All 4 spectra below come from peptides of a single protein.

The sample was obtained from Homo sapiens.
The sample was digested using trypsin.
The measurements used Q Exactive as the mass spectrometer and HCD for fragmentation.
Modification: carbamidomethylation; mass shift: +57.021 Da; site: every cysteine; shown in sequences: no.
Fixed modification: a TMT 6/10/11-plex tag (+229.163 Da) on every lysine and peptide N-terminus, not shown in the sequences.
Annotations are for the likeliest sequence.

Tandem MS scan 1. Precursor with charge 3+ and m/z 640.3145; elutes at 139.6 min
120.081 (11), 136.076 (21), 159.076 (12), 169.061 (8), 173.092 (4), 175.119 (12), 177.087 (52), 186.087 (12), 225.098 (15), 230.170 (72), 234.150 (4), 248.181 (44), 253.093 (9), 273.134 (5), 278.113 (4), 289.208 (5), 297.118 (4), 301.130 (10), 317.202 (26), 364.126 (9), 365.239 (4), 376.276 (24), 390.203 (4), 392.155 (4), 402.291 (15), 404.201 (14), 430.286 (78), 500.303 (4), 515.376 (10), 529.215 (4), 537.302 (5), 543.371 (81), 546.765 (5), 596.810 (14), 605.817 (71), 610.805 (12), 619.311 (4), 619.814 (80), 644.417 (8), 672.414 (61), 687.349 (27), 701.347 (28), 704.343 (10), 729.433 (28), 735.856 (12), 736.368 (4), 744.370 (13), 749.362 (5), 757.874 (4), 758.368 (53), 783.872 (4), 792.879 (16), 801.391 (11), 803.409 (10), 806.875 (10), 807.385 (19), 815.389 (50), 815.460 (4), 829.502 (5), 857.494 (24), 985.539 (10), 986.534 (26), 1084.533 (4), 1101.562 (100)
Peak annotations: 177.087 y2 +SA, 317.202 b1 +S, 430.286 b2 +L, 543.371 b3 +L, 672.414 b4 +E, 729.433 b5 +G, 857.494 b6 +Q, 986.534 b7 +E, 1101.562 b8 +D, 619.814 b9++ +H, 701.347 b10++ +Y, 758.368 b11++ +N, 815.389 b12++ +N, 159.076 y2-H2O, 1084.533 b8-NH3, 610.805 b9-H2O++, 749.362 b11-H2O++, 806.875 b12-NH3++, 289.208 a1, 402.291 a2, 515.376 a3, 644.417 a4, 829.502 a6, 186.087 internal-GQ, 225.098 internal-DH-CO, 253.093 internal-DH, 273.134 internal-HY-CO, 278.113 internal-YN, 301.130 internal-HY, 392.155 internal-YNN, 529.215 internal-HYNN, 136.076 immonium Y, 230.170 whole tag
Possible identities:
#1 SLLEGQEDHYNNLSA, probability 0.99

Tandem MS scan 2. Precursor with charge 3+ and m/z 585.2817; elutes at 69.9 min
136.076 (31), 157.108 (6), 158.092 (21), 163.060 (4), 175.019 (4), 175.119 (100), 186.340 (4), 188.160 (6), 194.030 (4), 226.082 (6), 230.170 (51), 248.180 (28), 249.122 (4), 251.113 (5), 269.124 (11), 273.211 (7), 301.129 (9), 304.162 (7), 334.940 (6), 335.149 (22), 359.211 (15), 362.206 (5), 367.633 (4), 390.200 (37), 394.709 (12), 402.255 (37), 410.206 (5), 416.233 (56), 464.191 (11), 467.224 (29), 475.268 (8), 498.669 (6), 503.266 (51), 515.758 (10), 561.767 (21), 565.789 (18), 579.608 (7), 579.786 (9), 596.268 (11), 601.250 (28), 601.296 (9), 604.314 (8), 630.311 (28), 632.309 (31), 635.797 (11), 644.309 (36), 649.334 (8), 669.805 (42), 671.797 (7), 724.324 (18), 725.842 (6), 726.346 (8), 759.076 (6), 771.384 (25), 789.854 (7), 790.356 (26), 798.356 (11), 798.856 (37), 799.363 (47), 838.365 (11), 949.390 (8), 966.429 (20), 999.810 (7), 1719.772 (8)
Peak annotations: 175.119 y1 +R, 304.162 y2 +Q[Deamidated], 467.224 y3 +Y, 596.268 y4 +E, 724.324 y5 +Q, 838.365 y6 +N, 966.429 y7 +Q, 561.767 y8++ +R, 669.805 y10++ +SE, 416.233 b2 +AD, 503.266 b3 +S, 632.309 b4 +E, 394.709 b5++ +R, 515.758 b7++ +QN, 579.786 b8++ +Q, 644.309 b9++ +E, 725.842 b10++ +Y, 790.356 b11++ +Q[Deamidated], 157.108 y1-H2O, 158.092 y1-NH3, 949.390 y7-NH3, 771.384 b5-NH3, 635.797 b9-NH3++, 273.211 a1, 475.268 a3, 604.314 a4, 579.608 prec-NH3+++, 136.076 immonium Y, 230.170 whole tag, 726.346 b10++ isotope
Possible identities:
#1 ADSERQNQEYQ[Deamidated]R, probability 0.99

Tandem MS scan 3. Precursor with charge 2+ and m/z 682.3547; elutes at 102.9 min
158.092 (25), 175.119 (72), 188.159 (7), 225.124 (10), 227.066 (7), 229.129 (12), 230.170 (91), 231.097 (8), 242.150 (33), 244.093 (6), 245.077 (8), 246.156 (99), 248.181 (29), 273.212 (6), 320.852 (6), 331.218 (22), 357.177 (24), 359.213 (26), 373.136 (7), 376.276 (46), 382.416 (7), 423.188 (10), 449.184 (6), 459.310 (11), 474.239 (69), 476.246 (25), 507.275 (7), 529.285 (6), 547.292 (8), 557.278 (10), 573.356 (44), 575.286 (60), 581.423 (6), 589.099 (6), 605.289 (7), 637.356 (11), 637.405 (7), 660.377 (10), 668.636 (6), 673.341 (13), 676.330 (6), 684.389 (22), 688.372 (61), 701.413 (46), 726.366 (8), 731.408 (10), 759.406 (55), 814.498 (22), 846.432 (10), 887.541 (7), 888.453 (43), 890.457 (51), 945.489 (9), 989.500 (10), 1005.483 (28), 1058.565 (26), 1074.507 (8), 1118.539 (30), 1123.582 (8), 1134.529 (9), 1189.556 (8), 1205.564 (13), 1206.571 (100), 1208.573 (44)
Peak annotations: 175.119 y1 +R, 246.156 y2 +A, 476.246 y4 +TE, 605.289 y5 +E, 676.330 y6 +A, 890.457 y8 +TL, 1005.483 y9 +D, 359.213 b1 +E, 474.239 b2 +D, 575.286 b3 +T, 688.372 b4 +L, 759.406 b5 +A, 888.453 b6 +E, 989.500 b7 +T, 1118.539 b8 +E, 158.092 y1-NH3, 229.129 y2-NH3, 557.278 b3-H2O, 331.218 a1, 547.292 a3, 660.377 a4, 673.341 prec-H2O++, 231.097 internal-ET, 230.170 whole tag
Possible identities:
#1 EDTLAETEAR, probability 0.90

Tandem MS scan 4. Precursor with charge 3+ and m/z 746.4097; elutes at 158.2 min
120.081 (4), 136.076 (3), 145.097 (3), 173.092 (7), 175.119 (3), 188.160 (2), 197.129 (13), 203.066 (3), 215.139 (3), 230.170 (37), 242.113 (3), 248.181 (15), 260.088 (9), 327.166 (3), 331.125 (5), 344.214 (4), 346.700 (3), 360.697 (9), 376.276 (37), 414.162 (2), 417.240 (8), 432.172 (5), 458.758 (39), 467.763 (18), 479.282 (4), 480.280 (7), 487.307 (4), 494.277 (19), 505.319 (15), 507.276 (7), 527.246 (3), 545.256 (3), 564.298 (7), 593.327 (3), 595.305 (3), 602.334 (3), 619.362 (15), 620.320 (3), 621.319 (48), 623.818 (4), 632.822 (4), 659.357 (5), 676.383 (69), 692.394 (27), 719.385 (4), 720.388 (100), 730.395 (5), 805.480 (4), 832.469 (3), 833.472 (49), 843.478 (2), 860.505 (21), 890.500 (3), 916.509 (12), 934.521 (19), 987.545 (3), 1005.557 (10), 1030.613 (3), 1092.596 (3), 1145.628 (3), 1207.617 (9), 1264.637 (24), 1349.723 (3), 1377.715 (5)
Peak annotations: 376.276 y1 +K, 505.319 y2 +E, 619.362 y3 +N, 676.383 y4 +G, 860.505 y6 +LA, 1030.613 y8 +GL, 1145.628 y9 +D, 344.214 b2 +GG, 507.276 b3 +Y, 564.298 b4 +G, 621.319 b5 +G, 720.388 b6 +V, 833.472 b7 +L, 934.521 b8 +T, 1005.557 b9 +A, 1092.596 b10 +S, 1207.617 b11 +D, 1264.637 b12 +G, 1377.715 b13 +L, 487.307 y2-H2O, 602.334 y3-NH3, 659.357 y4-NH3, 730.395 y5-NH3, 843.478 y6-NH3, 916.509 b8-H2O, 987.545 b9-H2O, 479.282 a3, 593.327 a5, 692.394 a6, 805.480 a7, 1349.723 a13, 145.097 internal-TA-CO, 173.092 internal-TA, 197.129 internal-LT-H2O, 203.066 internal-SD, 215.139 internal-LT, 260.088 internal-SDG, 331.125 internal-ASDG, 136.076 immonium Y, 230.170 whole tag
Possible identities:
#1 GGYGGVLTASDGLLAGNEK, probability 0.99

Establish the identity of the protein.
Keratin, type I cytoskeletal 19 (KRT19, P08727).

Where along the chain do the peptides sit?
GGYGGVLTASDGLLAGNEK (63-81), EDTLAETEAR (321-330), ADSERQNQEYQR (354-365), SLLEGQEDHYNNLSA (382-396).

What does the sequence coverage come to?
The covered part amounts to 56 of 400 residues (14%).